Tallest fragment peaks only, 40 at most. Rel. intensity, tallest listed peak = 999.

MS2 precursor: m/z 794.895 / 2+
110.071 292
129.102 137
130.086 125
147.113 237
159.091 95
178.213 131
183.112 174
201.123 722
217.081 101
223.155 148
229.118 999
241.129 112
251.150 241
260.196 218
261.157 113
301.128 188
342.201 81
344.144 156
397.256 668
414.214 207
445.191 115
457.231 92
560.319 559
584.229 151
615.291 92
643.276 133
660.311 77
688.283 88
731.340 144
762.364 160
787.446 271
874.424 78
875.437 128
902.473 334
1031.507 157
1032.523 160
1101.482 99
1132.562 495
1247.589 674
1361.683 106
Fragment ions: 147.113 [y1+ +K], 260.196 [y2+ +L], 397.256 [y3+ +H], 560.319 [y4+ +Y], 787.446 [y6+ +NI], 902.473 [y7+ +D], 1031.507 [y8+ +E], 1132.562 [y9+ +T], 1247.589 [y10+ +D], 229.118 [b2+ +ID], 342.201 [b3+ +L], 457.231 [b4+ +D], 129.102 [y1-H2O+], 130.086 [y1-NH3+], 615.291 [y10-H2O++], 201.123 [a2+], 217.081 [DT internal], 223.155 [HL-CO internal], 251.150 [HL internal], 301.128 [YH internal], 344.144 [DLD internal], 414.214 [IYH internal], 445.191 [DLDT internal], 110.071 [H immonium]
Assignment: IDLDTEDNIYHLK
Probability correct: 99%
Modifications: none | Formula: C70H109N17O25 | Theoretical neutral mass: 1587.7781 Da | Bonds covered: 10 of 12 | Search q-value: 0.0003 | Precursor neutral mass: 1587.775 Da | Order not fixed by the main ion series: I1-D2, N8-I9

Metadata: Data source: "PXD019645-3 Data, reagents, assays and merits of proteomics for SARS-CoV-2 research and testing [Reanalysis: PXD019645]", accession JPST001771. Sample conditions: material: cells. The peptides result from digestion with trypsin. The mass spectrometer used for acquisition was Orbitrap Fusion Lumos.